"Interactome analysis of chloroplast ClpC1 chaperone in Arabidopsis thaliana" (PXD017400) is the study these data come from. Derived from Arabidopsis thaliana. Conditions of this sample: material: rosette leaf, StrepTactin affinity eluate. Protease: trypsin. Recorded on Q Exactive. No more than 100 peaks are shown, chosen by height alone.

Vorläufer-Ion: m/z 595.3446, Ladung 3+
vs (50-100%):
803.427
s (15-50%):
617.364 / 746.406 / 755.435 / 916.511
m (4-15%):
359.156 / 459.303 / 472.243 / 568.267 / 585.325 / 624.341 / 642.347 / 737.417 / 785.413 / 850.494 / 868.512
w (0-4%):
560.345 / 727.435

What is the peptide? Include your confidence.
{"TEQILLGLIGEGTGIAAK": "firm"}

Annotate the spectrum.
- b3, 359.16
- b4, 472.24
- y6, 560.35
- b5, 585.33
- y7, 617.36
- a7, 727.44
- b7-18, 737.42
- y8, 746.41
- b7, 755.44
- y9-18, 785.41
- y9, 803.43
- b8, 868.51
- y10, 916.51